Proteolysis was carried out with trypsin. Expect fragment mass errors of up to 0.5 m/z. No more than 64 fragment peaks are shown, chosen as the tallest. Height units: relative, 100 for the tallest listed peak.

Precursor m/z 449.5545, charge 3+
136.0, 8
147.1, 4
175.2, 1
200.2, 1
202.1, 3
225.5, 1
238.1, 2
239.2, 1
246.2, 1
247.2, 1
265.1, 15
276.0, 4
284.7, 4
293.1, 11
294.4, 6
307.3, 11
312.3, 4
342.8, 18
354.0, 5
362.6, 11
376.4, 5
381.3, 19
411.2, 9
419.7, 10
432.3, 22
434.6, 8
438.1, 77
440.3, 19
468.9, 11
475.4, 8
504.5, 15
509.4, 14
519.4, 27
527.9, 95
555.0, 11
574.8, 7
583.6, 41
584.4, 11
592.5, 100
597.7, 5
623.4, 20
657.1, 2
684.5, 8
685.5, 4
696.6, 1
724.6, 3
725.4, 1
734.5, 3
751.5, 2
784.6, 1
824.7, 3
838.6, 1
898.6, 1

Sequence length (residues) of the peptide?
Length: 10 residues.

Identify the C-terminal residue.
K (lysine).

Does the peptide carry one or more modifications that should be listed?
None.

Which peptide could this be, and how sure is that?
YERFQNQSFK (confidence 99%)

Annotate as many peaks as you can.
a2 265.1, b2 293.1, y5^2 312.3, b5^2 362.6, y6^2 376.4, y3 381.3, b6^2 419.7, b3-NH3 432.3, y4 509.4, y8^2 527.9, y9-H2O^2 583.6, y9^2 592.5, y5 623.4, b5 724.6, b5 M+1 725.4, y6 751.5

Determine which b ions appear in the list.
b2, b5 and b6.

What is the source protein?
5-methyltetrahydropteroyltriglutamate--homocysteine methyltransferase (metE, A6QE38), residues 373 to 382.

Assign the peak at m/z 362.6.
m/z 362.6 = b5^2; the first 5 residues (YERFQ), charge 2+.

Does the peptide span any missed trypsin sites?
Cleavage did not occur after R3; the total is 1.